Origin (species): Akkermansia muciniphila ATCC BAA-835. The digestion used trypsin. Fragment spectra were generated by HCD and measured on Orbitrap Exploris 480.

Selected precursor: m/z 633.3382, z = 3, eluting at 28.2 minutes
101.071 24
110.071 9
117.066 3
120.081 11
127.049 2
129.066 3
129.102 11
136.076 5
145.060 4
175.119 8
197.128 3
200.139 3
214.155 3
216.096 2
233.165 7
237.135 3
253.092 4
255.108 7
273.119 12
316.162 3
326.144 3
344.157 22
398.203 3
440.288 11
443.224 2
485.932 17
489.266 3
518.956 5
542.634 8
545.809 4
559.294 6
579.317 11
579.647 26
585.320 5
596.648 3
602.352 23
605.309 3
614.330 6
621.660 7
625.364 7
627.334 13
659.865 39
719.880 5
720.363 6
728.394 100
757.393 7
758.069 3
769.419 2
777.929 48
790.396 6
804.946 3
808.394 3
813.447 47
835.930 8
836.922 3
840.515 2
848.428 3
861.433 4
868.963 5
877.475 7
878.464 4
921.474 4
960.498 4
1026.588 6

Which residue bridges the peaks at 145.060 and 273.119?
Gap: 128.059 | Match: glutamine (Q) | Residue mass: 128.059

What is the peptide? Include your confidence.
GSQAVHDLIVAYQANRR
P(correct): 0.99

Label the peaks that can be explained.
immonium Q = 101.071; immonium H = 110.071; a(2) = 117.066; b(2)-H2O = 127.049; immonium Y = 136.076; b(2) = 145.060; y(1) = 175.119; internal SQ = 216.096; internal VH = 237.135; internal HD = 253.092; b(3)-H2O = 255.108; b(3) = 273.119; a(4) = 316.162; b(4)-H2O = 326.144; b(4) = 344.157; b(5) = 443.224; y(8)(2+) = 489.266; y(14)(3+) = 542.634; y(9)(2+) = 545.809; y(15)(3+) = 585.320; y(10)(2+) = 602.352; y(16)(3+) = 614.330; prec-H2O(3+) = 627.334; y(11)(2+) = 659.865; y(12)-NH3(2+) = 719.880; y(12)(2+) = 728.394; y(13)-NH3(2+) = 769.419; y(13)(2+) = 777.929; b(8) = 808.394; y(14)(2+) = 813.447; y(7)-NH3 = 861.433; y(15)-NH3(2+) = 868.963; y(15)(2+) = 877.475; y(7) = 878.464; b(9) = 921.474; y(8)-NH3 = 960.498